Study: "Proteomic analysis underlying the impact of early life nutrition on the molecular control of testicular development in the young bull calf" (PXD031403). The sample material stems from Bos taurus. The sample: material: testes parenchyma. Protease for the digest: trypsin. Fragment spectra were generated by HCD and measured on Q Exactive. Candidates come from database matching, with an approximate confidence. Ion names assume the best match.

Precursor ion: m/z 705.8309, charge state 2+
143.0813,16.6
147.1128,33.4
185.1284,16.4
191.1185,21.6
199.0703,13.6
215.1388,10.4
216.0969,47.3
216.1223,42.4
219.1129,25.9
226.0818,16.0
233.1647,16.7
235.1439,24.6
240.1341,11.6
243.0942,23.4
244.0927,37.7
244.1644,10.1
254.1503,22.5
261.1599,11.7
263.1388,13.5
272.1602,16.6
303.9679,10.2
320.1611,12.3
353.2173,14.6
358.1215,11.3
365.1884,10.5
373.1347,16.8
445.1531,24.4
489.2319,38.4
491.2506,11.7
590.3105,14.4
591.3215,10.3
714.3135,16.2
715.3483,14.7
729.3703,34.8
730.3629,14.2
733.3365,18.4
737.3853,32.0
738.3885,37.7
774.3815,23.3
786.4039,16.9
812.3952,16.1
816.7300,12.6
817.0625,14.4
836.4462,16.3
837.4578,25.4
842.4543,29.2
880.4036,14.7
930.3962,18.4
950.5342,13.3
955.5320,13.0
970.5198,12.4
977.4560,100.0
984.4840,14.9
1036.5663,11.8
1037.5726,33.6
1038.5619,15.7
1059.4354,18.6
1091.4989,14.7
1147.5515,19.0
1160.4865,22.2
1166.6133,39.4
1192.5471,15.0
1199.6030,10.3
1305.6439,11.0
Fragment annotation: 147.1128 y1, 733.3365 y6, 880.4036 y7, 977.4560 y8, 489.2319 y8++, 1091.4989 y9, 1192.5471 y10, 219.1129 b2, 320.1611 b3, 191.1185 a2
Proposed sequence: FATNPFDQDVEK
Certainty: almost certain
Molecular formula: C63H91N15O22
Calculated monoisotopic mass: 1409.6463 Da
Matched intensity: 22%
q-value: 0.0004
Organism: Bos taurus
Measured neutral mass: 1409.647 Da